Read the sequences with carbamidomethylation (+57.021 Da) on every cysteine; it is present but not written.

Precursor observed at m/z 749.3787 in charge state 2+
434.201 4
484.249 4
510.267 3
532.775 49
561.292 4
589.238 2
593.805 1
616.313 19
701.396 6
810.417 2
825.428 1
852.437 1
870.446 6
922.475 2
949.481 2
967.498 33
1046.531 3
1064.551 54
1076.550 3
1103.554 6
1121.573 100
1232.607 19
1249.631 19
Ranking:
#1 (-17.03)-QQPPPPTHEQVTR: 90%
Modifications: cyclisation to pyroglutamate on the N-terminus | Explained intensity: 46% | Bond coverage: 3 of 12 | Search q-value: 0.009 | Measured neutral mass: 1496.743 Da
Ion assignments:
| m/z | ion |
|---|---|
| 434.201 | b4 |
| 484.249 | y8^2 |
| 532.775 | y9^2 |
| 852.437 | y7-H2O |
| 870.446 | y7 |
| 949.481 | y8-H2O |
| 967.498 | y8 |
| 1046.531 | y9-H2O |
| 1064.551 | y9 |

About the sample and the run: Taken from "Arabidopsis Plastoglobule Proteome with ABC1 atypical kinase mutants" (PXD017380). This sample is of Arabidopsis thaliana origin. Recorded for this sample: strain: Col-0; time: 2.5 weeks growth; medium: soil, 16 hour photoperiod. Digestion protease: trypsin. The data come from Q Exactive.